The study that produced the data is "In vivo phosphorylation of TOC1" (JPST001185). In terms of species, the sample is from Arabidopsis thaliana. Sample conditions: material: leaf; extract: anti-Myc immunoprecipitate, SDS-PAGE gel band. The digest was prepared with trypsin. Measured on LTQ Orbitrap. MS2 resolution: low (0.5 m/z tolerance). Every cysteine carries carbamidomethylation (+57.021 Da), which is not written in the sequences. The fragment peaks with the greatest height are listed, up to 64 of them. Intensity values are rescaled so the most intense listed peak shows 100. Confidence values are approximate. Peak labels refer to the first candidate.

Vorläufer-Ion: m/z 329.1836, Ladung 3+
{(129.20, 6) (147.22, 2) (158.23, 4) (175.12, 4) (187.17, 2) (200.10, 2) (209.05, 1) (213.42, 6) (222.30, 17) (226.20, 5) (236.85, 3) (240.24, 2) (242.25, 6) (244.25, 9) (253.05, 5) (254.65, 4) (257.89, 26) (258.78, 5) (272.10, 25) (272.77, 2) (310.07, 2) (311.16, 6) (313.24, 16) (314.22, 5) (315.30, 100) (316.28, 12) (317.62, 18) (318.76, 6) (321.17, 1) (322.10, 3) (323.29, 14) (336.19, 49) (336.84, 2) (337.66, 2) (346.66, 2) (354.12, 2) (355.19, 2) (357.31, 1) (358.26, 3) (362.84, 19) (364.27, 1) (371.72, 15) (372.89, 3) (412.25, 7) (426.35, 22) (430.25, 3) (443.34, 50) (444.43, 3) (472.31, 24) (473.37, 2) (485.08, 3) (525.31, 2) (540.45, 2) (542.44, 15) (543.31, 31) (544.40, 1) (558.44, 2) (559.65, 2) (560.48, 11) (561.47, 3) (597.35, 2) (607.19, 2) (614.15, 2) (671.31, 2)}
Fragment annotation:
m/z 147.22: y1+
m/z 244.25: y2+
m/z 315.30: y3+
m/z 158.23: y3++
m/z 543.31: y5+
m/z 443.34: b4+
m/z 222.30: b4++
m/z 542.44: b5+
m/z 336.19: b6++
m/z 371.72: b7++
m/z 129.20: y1-H2O+
m/z 226.20: y2-H2O+
m/z 362.84: b7-H2O++
m/z 272.10: y5++ or b5++
m/z 426.35: y4-H2O+ or b4-NH3+
m/z 323.29: p-H2O+++
m/z 544.40: y5+ 13C
Proposed peptide: SLQNVEAPK
ID confidence: 0.65
Measured neutral mass: 984.529 Da